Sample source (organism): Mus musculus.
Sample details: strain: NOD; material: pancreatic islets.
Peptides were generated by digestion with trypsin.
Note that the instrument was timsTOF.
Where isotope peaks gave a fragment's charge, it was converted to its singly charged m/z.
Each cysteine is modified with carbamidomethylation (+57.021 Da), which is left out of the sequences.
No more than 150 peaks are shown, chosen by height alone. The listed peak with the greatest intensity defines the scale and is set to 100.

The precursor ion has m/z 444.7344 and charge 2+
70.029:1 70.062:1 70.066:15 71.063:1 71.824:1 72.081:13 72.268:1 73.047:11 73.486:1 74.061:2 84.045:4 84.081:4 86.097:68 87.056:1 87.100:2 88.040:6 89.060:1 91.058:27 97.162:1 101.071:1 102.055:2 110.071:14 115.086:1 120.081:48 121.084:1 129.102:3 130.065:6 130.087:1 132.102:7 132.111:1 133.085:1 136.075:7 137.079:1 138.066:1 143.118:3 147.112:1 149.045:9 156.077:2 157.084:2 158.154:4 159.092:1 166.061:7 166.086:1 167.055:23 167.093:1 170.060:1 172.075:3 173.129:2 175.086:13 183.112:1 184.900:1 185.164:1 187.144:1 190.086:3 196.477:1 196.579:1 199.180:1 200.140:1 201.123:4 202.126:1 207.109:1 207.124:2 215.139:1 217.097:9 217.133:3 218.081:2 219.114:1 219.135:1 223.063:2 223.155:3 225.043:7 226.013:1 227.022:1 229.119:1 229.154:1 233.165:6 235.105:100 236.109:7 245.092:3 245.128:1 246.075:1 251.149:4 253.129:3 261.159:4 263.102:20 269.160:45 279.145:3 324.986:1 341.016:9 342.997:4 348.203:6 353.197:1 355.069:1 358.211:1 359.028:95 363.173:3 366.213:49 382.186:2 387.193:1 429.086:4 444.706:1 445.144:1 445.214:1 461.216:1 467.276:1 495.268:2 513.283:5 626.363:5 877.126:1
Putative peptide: DFLFPHL, confident
PTMs: none
Formula: C45H61N9O10
Explained intensity: 56%
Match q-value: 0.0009
Precursor neutral mass: 887.454 Da
Marked peaks: 70.07 -> Imm-P, 86.10 -> Imm-L/I, 87.10 -> Imm-L/I 13C, 88.04 -> a1+, 110.07 -> Imm-H, 120.08 -> Imm-F, 121.08 -> Imm-F 13C, 132.10 -> y1+, 217.13 -> internal-FP-CO, 233.17 -> internal-FL-CO, 235.11 -> a2+, 236.11 -> a2+ 13C, 245.09 -> b2-H2O+, 245.13 -> internal-FP, 251.15 -> y2-H2O+, 261.16 -> internal-FL, 263.10 -> b2+, 269.16 -> y2+, 348.20 -> y3-H2O+, 358.21 -> internal-LFP, 366.21 -> y3+, 382.19 -> internal-FPH, 495.27 -> y4-H2O+, 513.28 -> y4+, 626.36 -> y5+